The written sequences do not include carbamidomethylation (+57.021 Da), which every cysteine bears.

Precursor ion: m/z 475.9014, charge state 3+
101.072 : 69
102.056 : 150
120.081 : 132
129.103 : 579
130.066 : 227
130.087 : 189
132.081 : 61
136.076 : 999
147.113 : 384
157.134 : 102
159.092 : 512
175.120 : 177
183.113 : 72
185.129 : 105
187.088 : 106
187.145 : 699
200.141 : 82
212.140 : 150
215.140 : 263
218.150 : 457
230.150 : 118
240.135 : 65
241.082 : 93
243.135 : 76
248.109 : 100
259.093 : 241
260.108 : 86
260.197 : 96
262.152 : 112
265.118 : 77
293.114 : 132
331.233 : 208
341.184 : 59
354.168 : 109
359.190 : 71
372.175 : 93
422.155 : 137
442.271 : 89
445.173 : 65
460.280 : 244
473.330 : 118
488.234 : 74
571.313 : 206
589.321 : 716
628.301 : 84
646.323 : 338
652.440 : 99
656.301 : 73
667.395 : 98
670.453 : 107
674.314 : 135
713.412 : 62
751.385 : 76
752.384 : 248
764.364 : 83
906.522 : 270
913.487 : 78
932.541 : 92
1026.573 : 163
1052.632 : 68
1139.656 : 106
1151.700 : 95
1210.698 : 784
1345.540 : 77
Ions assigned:
147.11: y1+
218.15: y2+
331.23: y3+
460.28: y4+
589.32: y5+
752.38: y6+
230.15: b2+
359.19: b3+
488.23: b4+
674.31: b5+
129.10: y1-H2O+
130.09: y1-NH3+
200.14: y2-H2O+
442.27: y4-H2O+
571.31: y5-H2O+
212.14: b2-H2O+
341.18: b3-H2O+
656.30: b5-H2O+
646.32: a5+
157.13: internal-IA-CO
185.13: internal-IA
215.14: internal-EI-CO
241.08: internal-EE-H2O
243.14: internal-EI
259.09: internal-EE
265.12: internal-YE-CO
293.11: internal-YE
354.17: internal-EEI-H2O
372.18: internal-EEI
422.16: internal-YEE
445.17: internal-EEW
102.06: immonium E
136.08: immonium Y
159.09: immonium W
Call: TKEEWYEEIAK
Confidence in the match: confident, 99%
Precursor error: +0.0 ppm; Explained intensity: 63%; Bond coverage: 9 of 10; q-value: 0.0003; Protein: Protein phosphatase 2C homolog 2 (SMACR_06516, A0A8S8ZGC1); Residues: 300-310; Organism: Sordaria macrospora; Order taken from the database: T1-K2

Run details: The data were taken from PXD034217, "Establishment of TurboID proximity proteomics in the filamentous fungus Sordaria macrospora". Sample: Sordaria macrospora. For digestion, trypsin was used. What were the spectra measured on? Q Exactive HF. Where isotope peaks gave a fragment's charge, it was converted to its singly charged m/z.